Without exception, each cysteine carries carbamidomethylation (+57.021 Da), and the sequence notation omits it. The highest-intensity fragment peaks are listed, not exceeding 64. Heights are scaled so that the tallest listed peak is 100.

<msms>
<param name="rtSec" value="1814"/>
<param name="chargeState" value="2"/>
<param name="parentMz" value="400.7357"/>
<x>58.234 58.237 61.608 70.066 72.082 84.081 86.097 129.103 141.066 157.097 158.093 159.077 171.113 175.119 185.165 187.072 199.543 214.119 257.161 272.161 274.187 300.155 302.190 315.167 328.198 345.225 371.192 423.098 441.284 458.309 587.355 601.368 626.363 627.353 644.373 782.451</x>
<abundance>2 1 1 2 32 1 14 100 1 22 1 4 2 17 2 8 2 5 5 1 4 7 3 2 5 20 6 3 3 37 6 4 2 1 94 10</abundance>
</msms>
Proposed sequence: GVGEIAVR (prob. 99%)
Mods: none
Molecular formula: C34H61N11O11
Monoisotopic mass: 799.4552 Da
Matched intensity: 91%
Cleavages seen: 6 of 7
Order taken from the database: G1-V2
Peak annotations:
175.119  y1
274.187  y2
345.225  y3
458.309  y4
587.355  y5
644.373  y6
157.097  b2
214.119  b3
158.093  y1-NH3
257.161  y2-NH3
328.198  y3-NH3
441.284  y4-NH3
627.353  y6-NH3
129.103  a2
159.077  internal GE-CO
171.113  internal AV
187.072  internal GE
300.155  internal GEI
371.192  internal GEIA
72.082  immonium V
86.097  immonium L/I

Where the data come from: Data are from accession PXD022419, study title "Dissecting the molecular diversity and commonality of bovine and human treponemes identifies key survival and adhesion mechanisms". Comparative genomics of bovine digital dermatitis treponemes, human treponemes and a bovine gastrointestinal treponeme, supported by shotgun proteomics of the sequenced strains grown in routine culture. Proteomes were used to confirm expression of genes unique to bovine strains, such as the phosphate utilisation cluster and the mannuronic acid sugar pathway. Digested with trypsin. The experiment used Q Exactive as its mass spectrometer.